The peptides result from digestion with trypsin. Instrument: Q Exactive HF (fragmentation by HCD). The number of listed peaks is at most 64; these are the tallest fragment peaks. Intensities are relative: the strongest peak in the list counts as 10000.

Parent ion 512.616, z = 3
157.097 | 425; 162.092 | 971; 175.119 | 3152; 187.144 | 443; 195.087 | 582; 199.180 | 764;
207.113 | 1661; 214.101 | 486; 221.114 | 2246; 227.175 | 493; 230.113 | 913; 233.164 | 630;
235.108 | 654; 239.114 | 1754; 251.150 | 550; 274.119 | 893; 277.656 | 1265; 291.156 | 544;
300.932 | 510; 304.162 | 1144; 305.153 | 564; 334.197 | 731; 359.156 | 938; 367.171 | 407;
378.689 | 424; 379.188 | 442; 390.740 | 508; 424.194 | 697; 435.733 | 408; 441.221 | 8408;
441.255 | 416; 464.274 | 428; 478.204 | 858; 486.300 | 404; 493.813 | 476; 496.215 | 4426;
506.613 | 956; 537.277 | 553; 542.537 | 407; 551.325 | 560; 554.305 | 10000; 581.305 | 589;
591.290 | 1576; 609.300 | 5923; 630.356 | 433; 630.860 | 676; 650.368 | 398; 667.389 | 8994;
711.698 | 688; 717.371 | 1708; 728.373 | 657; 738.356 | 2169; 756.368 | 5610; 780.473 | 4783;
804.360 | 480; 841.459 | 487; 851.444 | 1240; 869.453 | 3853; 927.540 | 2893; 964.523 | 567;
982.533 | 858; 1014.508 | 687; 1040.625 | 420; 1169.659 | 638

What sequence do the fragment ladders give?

The precursor m/z of 512.616 at charge 3+ translates to a neutral mass of 1534.826 Da.

Here is the y series, read from the C-terminus and starting from water plus a proton (19.018):
y1 175.119: +156.101 = R
y2 304.162: +129.043 = E
y3 441.221: +137.059 = H
y4 554.305: +113.084 = L/I
y5 667.389: +113.084 = L/I
y6 780.473: +113.084 = L/I
y7 927.540: +147.067 = F
y8 1040.625: +113.085 = L/I
y9 1169.659: +129.034 = E
Subtract the last y ion from the whole peptide (MH+): 366.17 = an open gap

In the b series, reading runs from the N-terminus and begins at a proton (1.007):
b2 239.114: +238.107 = a gap, perhaps H + T
b3 367.171: +128.057 = Q
b4 496.215: +129.044 = E
b5 609.300: +113.085 = L/I
b6 756.368: +147.068 = F
b7 869.453: +113.085 = L/I
b8 982.533: +113.080 = L/I

What the steps support is [238.107 Da]QELFLLLHER; they leave the rest open. Each L may be isoleucine.

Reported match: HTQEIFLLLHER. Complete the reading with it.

Gap 238.107 -> HT (238.107)
Peptide mass: 1534.826 Da (calculated).

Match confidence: near certain
What each peak is: [(175.119, "y1 +R"), (304.162, "y2 +E"), (441.221, "y3 +H"), (221.114, "y3^2"), (554.305, "y4 +L"), (277.656, "y4^2"), (667.389, "y5 +L"), (334.197, "y5^2"), (780.473, "y6 +L"), (390.740, "y6^2"), (927.540, "y7 +F"), (464.274, "y7^2"), (1040.625, "y8 +I"), (1169.659, "y9 +E"), (239.114, "b2 +HT"), (367.171, "b3 +Q"), (496.215, "b4 +E"), (609.300, "b5 +I"), (305.153, "b5^2"), (756.368, "b6 +F"), (378.689, "b6^2"), (869.453, "b7 +L"), (982.533, "b8 +L"), (424.194, "y3-17"), (537.277, "y4-17"), (650.368, "y5-17"), (478.204, "b4-18"), (591.290, "b5-18"), (738.356, "b6-18"), (851.444, "b7-18"), (964.523, "b8-18"), (581.305, "a5"), (728.373, "a6"), (841.459, "a7"), (506.613, "precursor-18^3"), (199.180, "internal LL-28"), (227.175, "internal LL"), (230.113, "internal TQ"), (251.150, "internal LH"), (359.156, "internal TQE")]